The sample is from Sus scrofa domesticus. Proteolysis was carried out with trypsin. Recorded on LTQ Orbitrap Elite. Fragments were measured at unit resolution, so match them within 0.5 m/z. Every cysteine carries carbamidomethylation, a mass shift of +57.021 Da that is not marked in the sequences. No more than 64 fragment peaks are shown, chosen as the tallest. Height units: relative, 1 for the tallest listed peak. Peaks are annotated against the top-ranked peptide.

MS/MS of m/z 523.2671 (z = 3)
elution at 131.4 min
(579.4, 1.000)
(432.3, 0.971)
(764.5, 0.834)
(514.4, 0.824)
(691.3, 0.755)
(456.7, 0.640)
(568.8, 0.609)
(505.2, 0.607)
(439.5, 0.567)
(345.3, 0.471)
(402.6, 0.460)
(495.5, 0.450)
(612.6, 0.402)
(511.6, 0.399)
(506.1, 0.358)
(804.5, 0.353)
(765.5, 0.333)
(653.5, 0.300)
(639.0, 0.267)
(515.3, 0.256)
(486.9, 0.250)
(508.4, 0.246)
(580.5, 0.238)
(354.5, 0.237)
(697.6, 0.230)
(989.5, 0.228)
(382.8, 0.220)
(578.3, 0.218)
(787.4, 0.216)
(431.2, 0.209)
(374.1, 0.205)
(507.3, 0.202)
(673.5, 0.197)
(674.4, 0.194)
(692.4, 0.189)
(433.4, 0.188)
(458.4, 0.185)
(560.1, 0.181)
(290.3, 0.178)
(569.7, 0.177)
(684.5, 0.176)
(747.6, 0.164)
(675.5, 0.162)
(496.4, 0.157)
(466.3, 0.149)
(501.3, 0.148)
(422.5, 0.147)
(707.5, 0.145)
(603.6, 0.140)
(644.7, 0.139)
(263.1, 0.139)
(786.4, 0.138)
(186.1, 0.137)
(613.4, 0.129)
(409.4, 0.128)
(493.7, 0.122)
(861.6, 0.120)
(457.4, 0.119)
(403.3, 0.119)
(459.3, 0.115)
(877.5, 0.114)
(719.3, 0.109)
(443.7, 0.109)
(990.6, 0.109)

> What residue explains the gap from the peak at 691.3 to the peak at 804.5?
The peaks are 113.2 apart, matching leucine or isoleucine (L/I) with residue mass 113.1.

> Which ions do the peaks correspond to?
b2 263.1
y3 345.3
y6^2+ 354.5
y7^2+ 382.8
b8^2+ 402.6
b9^2+ 431.2
y4 432.3
y4 isotope 433.4
y8^2+ 439.5
b10^2+ 495.5
b11^2+ 568.8
b6 578.3
y5 579.4
y5 isotope 580.5
b12^2+ 612.6
b13-H2O^2+ 639.0
y13^2+ 653.5
b7 691.3
b7 isotope 692.4
b14^2+ 697.6
y6 707.5
y7 764.5
y7 isotope 765.5
b8-H2O 786.4
b8 804.5
b9 861.6
y8 877.5
b10 989.5

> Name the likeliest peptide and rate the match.
FDGSGNLLGQFSAVR
Chance of being right: 99%

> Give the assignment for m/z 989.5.
At m/z 989.5: b10, corresponding to the first 10 residues (FDGSGNLLGQ), charge 1+.

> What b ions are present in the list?
b2, b6, b7, b8, b9, b10, b11, b12 and b14.

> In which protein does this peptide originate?
Collagen alpha-3(VI) chain (COL6A3, A0A8D0XST9), residues 841 to 855 (shared; other genes: 95).